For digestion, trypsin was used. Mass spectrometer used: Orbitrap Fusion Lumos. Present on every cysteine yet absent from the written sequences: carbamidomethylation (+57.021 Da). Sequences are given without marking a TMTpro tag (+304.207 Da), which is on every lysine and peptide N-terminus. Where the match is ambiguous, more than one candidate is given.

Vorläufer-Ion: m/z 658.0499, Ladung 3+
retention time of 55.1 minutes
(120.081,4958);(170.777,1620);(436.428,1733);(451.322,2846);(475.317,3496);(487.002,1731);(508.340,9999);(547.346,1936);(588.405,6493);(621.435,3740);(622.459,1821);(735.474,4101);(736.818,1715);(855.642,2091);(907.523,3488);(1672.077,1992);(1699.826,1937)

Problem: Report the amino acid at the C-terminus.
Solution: Lysine, symbol K.

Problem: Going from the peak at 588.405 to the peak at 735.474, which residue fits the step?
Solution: That is a gap of 147.069, so it matches phenylalanine (F) (residue mass 147.068).

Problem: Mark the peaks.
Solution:
ion	m/z
y_2	508.340
b_3	588.405
immonium F	120.081
b_4	735.474
b_2	475.317
b_6	907.523
y_1	451.322

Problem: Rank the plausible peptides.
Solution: LGIFGDTEDVLGK
Confidence: near certain

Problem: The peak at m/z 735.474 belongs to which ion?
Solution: The peak at m/z 735.474 comes from b_4, that is, the first 4 residues (LGIF), charge 1+.

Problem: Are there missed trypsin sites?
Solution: No.

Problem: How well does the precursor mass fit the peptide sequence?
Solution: A theoretical m/z of 658.0464 puts the error at +5.3 ppm.

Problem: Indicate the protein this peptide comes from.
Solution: Sarcoplasmic/endoplasmic reticulum calcium ATPase 3 (Atp2a3, Q64518), residues 639 to 651.